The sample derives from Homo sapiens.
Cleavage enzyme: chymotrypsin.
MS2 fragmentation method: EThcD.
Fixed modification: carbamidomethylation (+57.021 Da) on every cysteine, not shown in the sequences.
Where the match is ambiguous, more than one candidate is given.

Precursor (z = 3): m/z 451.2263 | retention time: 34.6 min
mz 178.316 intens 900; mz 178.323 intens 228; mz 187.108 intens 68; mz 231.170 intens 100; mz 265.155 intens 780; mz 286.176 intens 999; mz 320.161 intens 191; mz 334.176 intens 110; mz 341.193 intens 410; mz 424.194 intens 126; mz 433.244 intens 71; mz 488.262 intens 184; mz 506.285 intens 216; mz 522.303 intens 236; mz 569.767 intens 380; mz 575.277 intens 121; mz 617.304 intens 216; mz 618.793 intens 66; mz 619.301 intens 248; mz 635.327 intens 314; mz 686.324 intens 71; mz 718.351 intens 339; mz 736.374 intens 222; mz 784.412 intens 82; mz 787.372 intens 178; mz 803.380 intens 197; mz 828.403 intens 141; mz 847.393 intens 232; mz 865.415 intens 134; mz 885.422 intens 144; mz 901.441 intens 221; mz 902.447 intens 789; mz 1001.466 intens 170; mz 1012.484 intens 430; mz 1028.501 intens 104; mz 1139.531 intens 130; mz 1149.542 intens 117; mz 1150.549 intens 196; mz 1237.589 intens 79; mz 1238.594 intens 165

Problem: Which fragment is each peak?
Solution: b2 = 187.11, y2 = 231.17, c3 = 341.19, c4 = 488.26, z5 = 506.29, y5 = 522.30, c10²⁺ = 569.77, z10²⁺ = 575.28, c5 = 617.30, z11²⁺ = 618.79, c11²⁺ = 619.30, z6 = 635.33, c6 = 718.35, z7 = 736.37, c7 = 847.39, z8 = 865.42, c9 = 1001.47, z9 = 1012.48, y9 = 1028.50, z10 = 1149.54, z10+H = 1150.55, c11 = 1237.59

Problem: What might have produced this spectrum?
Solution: VSHFETEGPHVL (almost certain, 99%)

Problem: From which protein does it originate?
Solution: Complement C4-A (C4A, P0C0L4), residues 1512 to 1523; number of other genes with the same peptide: 1.

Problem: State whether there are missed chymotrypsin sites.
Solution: 1: after F4.

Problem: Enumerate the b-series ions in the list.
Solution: b2.

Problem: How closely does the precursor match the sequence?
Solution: Computed m/z 451.2262, giving +0.2 ppm error.